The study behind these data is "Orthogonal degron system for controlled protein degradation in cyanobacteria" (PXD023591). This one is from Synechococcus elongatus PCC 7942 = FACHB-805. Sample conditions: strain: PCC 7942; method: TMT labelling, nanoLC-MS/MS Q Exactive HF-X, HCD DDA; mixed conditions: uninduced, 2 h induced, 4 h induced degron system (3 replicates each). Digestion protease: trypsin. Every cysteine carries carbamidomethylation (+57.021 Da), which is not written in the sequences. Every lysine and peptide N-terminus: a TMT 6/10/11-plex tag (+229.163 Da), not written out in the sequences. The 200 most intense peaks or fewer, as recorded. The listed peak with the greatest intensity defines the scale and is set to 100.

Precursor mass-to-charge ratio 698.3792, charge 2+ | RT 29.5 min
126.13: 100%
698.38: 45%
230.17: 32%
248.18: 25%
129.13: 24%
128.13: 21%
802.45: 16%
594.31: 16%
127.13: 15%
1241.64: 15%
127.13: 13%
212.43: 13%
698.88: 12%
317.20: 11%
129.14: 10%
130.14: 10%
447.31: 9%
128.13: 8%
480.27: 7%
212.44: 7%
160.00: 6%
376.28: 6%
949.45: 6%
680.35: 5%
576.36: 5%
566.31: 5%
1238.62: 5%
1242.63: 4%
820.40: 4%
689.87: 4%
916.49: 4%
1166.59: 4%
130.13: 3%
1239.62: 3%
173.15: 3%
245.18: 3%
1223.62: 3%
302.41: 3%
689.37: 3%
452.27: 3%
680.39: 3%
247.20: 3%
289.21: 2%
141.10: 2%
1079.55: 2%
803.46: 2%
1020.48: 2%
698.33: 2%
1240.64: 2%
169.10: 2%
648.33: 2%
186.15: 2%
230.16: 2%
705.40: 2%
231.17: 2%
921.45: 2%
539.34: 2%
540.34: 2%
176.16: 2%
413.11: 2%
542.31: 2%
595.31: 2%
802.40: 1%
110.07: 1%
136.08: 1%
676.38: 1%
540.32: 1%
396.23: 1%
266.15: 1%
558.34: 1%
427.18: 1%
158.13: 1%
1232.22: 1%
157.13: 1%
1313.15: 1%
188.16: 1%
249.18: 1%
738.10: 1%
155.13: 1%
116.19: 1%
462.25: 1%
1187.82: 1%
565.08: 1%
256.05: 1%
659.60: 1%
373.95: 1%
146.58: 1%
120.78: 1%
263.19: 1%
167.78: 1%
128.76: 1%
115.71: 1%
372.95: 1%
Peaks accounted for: 376.28 (y1), 447.31 (y2), 576.36 (y3), 705.40 (y4), 802.45 (y5), 916.49 (y6), 1079.55 (y7), 317.20 (b1), 480.27 (b2), 594.31 (b3), 820.40 (b5), 949.45 (b6), 1020.48 (b7), 558.34 (y3-H2O), 462.25 (b2-H2O), 802.40 (b5-H2O), 289.21 (a1), 452.27 (a2), 566.31 (a3), 921.45 (a6), 689.37 (parent-H2O^2+), 689.87 (parent-NH3^2+), 698.38 (parent^2+), 427.18 (internal PEEA), 136.08 (immonium Y), 230.17 (intact tag), 126.13 (tag reporter), 127.13 (tag reporter), 127.13 (tag reporter), 128.13 (tag reporter), 128.13 (tag reporter), 129.13 (tag reporter), 129.14 (tag reporter), 130.13 (tag reporter), 130.14 (tag reporter), 231.17 (intact tag 13C), 595.31 (b3 13C), 698.88 (parent^2+ 13C), 803.46 (y5 13C)
Likeliest peptide: SYNPEEAK
Conf.: 99%
Modified residues: only the fixed ones
Precursor mass error: -0.6 ppm
Bond coverage: 7 of 7
Species: Synechococcus elongatus
Residues whose order the peaks leave open: none